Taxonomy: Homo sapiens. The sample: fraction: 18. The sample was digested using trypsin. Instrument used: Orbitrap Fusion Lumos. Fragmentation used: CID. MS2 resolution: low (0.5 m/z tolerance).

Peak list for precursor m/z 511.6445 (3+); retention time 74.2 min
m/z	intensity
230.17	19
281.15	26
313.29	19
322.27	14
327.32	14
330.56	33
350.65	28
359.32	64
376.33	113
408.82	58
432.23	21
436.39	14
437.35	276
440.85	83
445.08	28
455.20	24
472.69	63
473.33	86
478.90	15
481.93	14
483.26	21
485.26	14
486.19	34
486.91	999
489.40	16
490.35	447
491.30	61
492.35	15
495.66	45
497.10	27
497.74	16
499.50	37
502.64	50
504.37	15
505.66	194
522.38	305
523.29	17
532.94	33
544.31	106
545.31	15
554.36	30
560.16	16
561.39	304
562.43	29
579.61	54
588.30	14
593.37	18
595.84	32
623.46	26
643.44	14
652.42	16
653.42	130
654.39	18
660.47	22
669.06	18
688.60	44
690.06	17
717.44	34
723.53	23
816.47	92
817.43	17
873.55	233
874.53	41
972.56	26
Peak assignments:
ion	m/z
y1	376.33
y2	490.35
y3	561.39
y3^2	281.15
y4	660.47
y5	717.44
y6^2	440.85
b4	554.36
b5	653.42
b6	816.47
b6^2	408.82
b7	873.55
b7^2	437.35
b8	972.56
b8^2	486.91
b9^2	522.38
y2-17	473.33
y3-17	544.31
parent-18^3	505.66
y2 iso1	491.30
y3-17 iso1	545.31
y3 iso1	562.43
b5 iso1	654.39
b6 iso1	817.43
b7 iso1	874.53
Candidates, best first:
- [TMT6plex]-GPGLVYGVANK[TMT6plex] (99%)
Formula: C65[13C]8H119N15[15N]2O18; Calculated monoisotopic mass: 1531.9128 Da; Matched intensity: 79%; Backbone bonds with an ion: 7 of 10